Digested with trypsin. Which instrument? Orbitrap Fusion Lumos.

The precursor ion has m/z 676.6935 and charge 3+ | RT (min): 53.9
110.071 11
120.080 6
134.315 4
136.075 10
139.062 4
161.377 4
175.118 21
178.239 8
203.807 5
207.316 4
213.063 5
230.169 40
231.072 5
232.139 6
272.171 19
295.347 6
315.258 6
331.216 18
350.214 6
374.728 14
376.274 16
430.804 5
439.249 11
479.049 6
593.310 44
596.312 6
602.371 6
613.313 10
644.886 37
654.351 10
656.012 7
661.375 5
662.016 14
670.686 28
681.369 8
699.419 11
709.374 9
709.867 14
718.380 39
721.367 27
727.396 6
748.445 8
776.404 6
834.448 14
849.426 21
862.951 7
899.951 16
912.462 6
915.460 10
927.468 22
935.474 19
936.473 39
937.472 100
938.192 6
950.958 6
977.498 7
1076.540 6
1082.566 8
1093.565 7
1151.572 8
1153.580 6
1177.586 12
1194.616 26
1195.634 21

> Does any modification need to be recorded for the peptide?
Yes, the following: a TMT 6/10/11-plex tag on the N-terminus and a TMT 6/10/11-plex tag on K11.

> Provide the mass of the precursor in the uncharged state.
By the relation M = (m/z − 1.00728) × 3, M is 2027.059 Da.

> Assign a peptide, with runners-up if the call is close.
1) (tmt)-TFDQLTSEESK(tmt)ER, probability 99%

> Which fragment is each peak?
593.310 is b3, 230.169 is cleaved tag, 718.380 is y10++, 670.686 is prec-H2O+++, 721.367 is b4, 1194.616 is y8, 927.468 is b12++, 1195.634 is y8 M+1, 849.426 is y12++, 175.118 is y1, 331.216 is b1, 374.728 is y4++, 709.867 is y10-NH3++, 834.448 is b5, 1177.586 is y8-NH3, 439.249 is y5++, 654.351 is y9++, 709.374 is y10-H2O++, 748.445 is y4, 1151.572 is b8, 862.951 is b11++, 1093.565 is y7, 1076.540 is y7-NH3, 120.080 is immonium F

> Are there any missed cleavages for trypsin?
The sequence shows 1: after K11.